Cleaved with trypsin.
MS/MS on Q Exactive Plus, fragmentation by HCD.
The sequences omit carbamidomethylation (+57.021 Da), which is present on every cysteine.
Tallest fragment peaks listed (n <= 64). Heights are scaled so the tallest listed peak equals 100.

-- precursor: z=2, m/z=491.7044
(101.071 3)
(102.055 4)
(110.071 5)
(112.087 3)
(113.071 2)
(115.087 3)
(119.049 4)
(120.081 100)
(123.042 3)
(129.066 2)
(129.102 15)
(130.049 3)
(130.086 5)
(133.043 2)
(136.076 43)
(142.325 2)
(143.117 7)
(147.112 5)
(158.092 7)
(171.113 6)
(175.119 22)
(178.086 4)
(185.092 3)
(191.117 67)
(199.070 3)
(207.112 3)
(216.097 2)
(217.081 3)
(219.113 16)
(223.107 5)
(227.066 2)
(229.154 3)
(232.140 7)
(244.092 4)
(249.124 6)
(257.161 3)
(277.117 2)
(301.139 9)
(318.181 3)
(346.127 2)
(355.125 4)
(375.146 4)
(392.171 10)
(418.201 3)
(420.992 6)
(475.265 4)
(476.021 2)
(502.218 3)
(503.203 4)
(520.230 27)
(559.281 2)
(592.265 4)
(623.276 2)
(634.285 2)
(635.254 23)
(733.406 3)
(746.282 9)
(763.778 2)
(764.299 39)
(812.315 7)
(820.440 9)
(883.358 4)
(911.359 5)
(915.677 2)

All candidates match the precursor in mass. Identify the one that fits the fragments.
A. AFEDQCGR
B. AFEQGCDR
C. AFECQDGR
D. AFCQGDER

The answer is A. b and y ions matched to peaks: 8 for A, 5 for B, 6 for C and 4 for D.

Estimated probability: 0.99
Fragment annotation:
175.119: y1 +R
232.140: y2 +G
392.171: y3 +C
520.230: y4 +Q
635.254: y5 +D
764.299: y6 +E
911.359: y7 +F
219.113: b2 +AF
158.092: y1-17
375.146: y3-17
502.218: y4-18
503.203: y4-17
746.282: y6-18
191.117: a2
216.097: int DQ-28
244.092: int DQ
249.124: int FE-28
277.117: int FE
101.071: immonium Q
102.055: immonium E
112.087: immonium R-17
120.081: immonium F
133.043: immonium C(cam)